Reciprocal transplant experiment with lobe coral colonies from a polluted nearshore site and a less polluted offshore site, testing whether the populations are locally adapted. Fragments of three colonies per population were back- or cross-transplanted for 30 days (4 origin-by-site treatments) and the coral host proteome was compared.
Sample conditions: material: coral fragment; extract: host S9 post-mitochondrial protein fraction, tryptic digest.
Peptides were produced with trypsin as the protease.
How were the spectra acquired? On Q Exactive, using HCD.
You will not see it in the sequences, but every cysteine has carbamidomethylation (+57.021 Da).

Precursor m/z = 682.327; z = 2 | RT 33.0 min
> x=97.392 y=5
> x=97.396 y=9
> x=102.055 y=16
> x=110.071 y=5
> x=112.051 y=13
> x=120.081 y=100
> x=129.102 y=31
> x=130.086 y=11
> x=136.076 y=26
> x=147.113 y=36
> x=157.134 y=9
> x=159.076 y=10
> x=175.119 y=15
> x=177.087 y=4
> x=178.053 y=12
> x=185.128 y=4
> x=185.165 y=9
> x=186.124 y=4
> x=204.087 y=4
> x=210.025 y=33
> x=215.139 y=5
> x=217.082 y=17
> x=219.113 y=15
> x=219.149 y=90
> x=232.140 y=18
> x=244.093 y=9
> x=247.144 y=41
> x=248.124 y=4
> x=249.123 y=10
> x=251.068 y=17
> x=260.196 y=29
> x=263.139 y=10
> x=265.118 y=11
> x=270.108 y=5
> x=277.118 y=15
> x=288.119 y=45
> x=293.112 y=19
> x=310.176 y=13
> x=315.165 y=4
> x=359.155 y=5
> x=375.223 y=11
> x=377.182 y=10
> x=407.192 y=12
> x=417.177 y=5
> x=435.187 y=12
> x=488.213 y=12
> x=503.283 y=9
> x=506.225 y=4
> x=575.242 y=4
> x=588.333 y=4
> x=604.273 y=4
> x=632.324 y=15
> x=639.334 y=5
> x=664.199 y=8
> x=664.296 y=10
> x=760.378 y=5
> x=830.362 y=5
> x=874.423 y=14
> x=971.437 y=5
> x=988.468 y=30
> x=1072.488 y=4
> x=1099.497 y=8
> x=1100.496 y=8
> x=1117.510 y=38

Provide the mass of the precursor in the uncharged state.
Multiplying (m/z − 1.00728) by 2 gives a neutral mass of 1362.639 Da.

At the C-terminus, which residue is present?
Lysine, i.e. K.

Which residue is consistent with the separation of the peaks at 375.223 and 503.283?
The two peaks differ by 128.060; this matches glutamine (Q), residue mass 128.059.

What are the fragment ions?
imm E 102.055
imm F 120.081
y1-H2O 129.102
y1-NH3 130.086
y1 147.113
a2 219.149
internal EN 244.093
b2 247.144
internal FE-CO 249.123
y2 260.196
internal FE 277.118
y3 375.223
y4 503.283
b5 604.273
y5 632.324
y6 760.378
y7 874.423
y8 988.468
y9-H2O 1099.497
y9-H2O iso1 1100.496
y9 1117.510

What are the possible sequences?
VFENNQEQDLK, probability 99%

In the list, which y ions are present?
y1, y2, y3, y4, y5, y6, y7, y8 and y9.